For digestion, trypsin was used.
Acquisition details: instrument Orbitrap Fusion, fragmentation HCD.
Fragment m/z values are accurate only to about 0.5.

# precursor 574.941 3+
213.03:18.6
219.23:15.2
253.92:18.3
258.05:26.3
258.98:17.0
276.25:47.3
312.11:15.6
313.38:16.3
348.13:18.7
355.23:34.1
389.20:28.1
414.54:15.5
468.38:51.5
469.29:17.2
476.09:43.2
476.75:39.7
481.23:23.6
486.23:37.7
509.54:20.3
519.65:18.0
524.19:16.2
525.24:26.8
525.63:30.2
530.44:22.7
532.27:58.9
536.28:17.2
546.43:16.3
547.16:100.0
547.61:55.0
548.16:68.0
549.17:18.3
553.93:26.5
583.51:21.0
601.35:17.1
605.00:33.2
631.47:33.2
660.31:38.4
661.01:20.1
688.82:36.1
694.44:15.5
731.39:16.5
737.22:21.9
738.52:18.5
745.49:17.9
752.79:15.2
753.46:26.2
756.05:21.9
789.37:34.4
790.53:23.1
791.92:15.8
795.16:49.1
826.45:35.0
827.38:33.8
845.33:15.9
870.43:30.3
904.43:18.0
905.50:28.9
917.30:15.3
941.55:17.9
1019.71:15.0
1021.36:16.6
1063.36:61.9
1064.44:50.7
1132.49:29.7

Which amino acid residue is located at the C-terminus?
Lysine, written K.

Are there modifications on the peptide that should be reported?
Yes, this peptide has oxidation on M2.

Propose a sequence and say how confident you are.
* AM[Oxidation]EDKIDDEIASLEK - 0.99

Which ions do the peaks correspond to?
258.05 = y2-H2O | 276.25 = y2 | 348.13 = b3 | 389.20 = y3 | 476.09 = y4 | 532.27 = b9²⁺ | 547.16 = y5 | 660.31 = y6 | 688.82 = y12²⁺ | 752.79 = y13²⁺ | 789.37 = y7 | 826.45 = y14²⁺ | 904.43 = y8 | 1063.36 = b9 | 1064.44 = b9 iso1 | 1132.49 = y10

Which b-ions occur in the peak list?
b3 and b9.